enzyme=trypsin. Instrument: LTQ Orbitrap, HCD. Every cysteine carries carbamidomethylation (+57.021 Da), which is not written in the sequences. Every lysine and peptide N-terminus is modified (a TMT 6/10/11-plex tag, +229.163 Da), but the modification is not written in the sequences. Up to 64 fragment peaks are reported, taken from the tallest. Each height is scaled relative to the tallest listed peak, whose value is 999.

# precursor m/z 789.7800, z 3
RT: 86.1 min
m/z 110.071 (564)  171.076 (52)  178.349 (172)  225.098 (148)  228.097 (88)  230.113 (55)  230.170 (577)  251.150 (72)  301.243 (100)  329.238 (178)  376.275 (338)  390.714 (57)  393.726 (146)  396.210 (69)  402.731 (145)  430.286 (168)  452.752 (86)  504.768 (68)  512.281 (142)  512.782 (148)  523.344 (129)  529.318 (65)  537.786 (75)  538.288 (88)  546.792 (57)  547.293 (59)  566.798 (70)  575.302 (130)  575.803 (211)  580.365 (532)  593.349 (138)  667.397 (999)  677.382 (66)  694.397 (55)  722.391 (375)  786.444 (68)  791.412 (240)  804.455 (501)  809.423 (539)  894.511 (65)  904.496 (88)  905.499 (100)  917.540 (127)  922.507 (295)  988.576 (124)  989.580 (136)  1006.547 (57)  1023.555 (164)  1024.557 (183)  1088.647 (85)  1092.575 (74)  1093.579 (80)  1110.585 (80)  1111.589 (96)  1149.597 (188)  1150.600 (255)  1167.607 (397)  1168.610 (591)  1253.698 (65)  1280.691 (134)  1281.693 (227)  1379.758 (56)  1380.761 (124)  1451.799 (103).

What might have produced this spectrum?
VTYESLTSGIVAIHSGFK
Match confidence: confident
Not ruled out: none

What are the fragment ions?
immonium H (110.071) | internal HS (225.098) | cleaved tag (230.170) | internal IH (251.150) | a1 (301.243) | b1 (329.238) | y1 (376.275) | y5-18^2 (393.726) | y5^2 (402.731) | b2 (430.286) | y2 (523.344) | y3 (580.365) | b3 (593.349) | y4 (667.397) | a4 (694.397) | b4 (722.391) | y5-18 (786.444) | b5-18 (791.412) | y5 (804.455) | b5 (809.423) | a6 (894.511) | b6-18 (904.496) | b6-18 M+1 (905.499) | y6 (917.540) | b6 (922.507) | y7 (988.576) | y7 M+1 (989.580) | b7 (1023.555) | b7 M+1 (1024.557) | b8-18 (1092.575) | b8-18 M+1 (1093.579) | b8 (1110.585) | b8 M+1 (1111.589) | b9-18 (1149.597) | b9-18 M+1 (1150.600) | b9 (1167.607) | b10 (1280.691) | b11 (1379.758)

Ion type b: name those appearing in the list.
b1, b2, b3, b4, b5, b6, b7, b8, b9, b10 and b11.

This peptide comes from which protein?
2-methoxy-6-polyprenyl-1,4-benzoquinol methylase, mitochondrial (COQ5, Q5HYK3, Homo sapiens), residues 309 to 326.

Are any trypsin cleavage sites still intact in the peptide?
No missed cleavages.